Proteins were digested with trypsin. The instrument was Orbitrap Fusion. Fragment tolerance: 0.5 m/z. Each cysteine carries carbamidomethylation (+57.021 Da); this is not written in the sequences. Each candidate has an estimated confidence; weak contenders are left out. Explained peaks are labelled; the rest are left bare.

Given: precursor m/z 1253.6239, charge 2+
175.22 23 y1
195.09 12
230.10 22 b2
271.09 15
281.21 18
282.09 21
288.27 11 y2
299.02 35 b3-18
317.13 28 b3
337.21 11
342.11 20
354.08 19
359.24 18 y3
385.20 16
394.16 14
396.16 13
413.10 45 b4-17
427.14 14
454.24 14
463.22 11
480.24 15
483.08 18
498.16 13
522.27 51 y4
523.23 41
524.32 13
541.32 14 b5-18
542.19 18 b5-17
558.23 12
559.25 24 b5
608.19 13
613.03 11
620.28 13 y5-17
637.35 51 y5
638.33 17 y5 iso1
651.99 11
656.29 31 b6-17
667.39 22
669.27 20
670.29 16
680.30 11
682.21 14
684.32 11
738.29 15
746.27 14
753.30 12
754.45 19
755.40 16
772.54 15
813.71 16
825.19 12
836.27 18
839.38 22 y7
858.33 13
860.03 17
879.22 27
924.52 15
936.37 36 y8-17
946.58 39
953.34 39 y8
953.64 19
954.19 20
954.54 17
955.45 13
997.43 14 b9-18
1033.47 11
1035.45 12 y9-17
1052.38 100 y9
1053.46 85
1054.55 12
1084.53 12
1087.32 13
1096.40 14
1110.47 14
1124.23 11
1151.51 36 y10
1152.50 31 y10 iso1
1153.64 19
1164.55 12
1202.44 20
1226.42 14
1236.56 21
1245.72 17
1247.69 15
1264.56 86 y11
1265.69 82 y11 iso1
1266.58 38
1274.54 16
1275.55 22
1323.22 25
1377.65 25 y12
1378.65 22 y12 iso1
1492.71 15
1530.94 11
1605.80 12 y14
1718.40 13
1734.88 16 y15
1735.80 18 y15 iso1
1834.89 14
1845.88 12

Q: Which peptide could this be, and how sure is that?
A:
1. QTSIENVENNILVVNSDDYALR (prob. 99%)

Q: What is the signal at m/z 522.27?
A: Peak at m/z 522.27, assigned y4: the last 4 residues (YALR), charge 1+.

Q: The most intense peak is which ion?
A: The signal at m/z 1052.38 corresponds to y9, namely the last 9 residues (VNSDDYALR), charge 1+.

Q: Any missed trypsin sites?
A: Missed sites: 0.

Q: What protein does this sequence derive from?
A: peptidylprolyl isomerase (Tery_2705, Q111D0), residues 494 to 515.